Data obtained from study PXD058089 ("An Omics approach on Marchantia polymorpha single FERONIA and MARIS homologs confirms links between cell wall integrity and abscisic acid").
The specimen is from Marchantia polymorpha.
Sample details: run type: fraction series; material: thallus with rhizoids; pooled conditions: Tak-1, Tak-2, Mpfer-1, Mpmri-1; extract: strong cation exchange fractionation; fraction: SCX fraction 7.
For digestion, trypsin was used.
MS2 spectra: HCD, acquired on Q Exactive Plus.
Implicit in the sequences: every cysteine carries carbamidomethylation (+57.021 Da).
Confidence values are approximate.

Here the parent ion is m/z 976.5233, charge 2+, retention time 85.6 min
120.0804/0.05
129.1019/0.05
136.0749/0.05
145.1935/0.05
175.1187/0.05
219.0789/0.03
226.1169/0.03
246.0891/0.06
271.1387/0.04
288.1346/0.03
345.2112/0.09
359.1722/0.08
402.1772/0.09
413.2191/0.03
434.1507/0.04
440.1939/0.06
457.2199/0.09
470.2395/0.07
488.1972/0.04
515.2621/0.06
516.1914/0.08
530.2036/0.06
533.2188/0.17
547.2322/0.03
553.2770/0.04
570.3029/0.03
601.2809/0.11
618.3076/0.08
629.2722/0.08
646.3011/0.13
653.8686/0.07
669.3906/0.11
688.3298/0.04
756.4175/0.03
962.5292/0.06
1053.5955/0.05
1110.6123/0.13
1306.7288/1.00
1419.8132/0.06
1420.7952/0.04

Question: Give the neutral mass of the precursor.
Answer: (m/z − 1.00728) × 2 = 1951.032 Da.

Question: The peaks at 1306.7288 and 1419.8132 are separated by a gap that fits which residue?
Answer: A gap of 113.0844 fits leucine or isoleucine (L/I), residue mass 113.0841.

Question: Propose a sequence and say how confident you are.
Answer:
1) MGVNMIPVGPLSSPVQPTK (99%)

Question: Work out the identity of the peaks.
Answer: 1306.7288 y13; 533.2188 b5; 1110.6123 y11; 646.3011 b6; 669.3906 y6; 402.1772 b4; 345.2112 y3; 516.1914 b5-NH3; 359.1722 int NMI; 618.3076 a6; 629.2722 b6-NH3; 653.8686 y13++; 246.0891 int NM; 1419.8132 y14; 129.1019 y1-H2O; 1053.5955 y10; 271.1387 int GVN; 288.1346 b3; 756.4175 y7; 226.1169 int QP

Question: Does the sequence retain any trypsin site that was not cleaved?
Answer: Missed cleavages: none.